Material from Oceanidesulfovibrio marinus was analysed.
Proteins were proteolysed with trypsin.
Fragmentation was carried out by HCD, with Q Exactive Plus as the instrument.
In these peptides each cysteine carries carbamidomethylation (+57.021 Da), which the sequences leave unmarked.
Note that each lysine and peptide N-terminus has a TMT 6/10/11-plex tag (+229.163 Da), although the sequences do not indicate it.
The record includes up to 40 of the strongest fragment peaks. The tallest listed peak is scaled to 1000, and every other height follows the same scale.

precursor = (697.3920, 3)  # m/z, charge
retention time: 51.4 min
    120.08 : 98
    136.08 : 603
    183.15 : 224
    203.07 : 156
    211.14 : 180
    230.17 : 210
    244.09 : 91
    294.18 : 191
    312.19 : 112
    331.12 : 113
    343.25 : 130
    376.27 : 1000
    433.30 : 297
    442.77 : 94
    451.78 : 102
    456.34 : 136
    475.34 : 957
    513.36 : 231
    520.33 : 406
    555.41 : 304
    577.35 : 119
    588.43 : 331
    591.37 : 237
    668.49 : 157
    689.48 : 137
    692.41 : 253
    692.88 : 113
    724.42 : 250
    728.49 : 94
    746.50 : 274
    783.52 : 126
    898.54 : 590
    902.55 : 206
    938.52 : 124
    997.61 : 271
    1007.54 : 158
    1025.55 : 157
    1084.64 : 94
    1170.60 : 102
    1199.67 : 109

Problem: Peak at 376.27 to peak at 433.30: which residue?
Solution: A residue mass of 57.02, that of glycine (G), matches the observed gap of 57.03.

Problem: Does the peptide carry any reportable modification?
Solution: Modifications to report: none.

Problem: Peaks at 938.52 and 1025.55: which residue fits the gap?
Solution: The gap equals 87.03 and corresponds to serine (S), which has a residue mass of 87.03.

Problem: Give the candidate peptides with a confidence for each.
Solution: YIAFVDSYPLTASGK (high)

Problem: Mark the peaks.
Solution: {"376.27": "y1 +K", "433.30": "y2 +G", "520.33": "y3 +S", "591.37": "y4 +A", "692.41": "y5 +T", "902.55": "y7 +PL", "451.78": "y7^2", "577.35": "b3 +YIA", "724.42": "b4 +F", "938.52": "b6 +VD", "1025.55": "b7 +S", "442.77": "y7-H2O^2", "1007.54": "b7-H2O", "1170.60": "b8-H2O", "183.15": "int(PL-CO)", "203.07": "int(DS)", "211.14": "int(PL)", "294.18": "int(PLT-H2O)", "312.19": "int(PLT)", "120.08": "imm. F", "136.08": "imm. Y", "230.17": "whole tag"}

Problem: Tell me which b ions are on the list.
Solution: b3, b4, b6 and b7.

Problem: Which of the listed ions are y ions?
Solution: y1, y2, y3, y4, y5 and y7.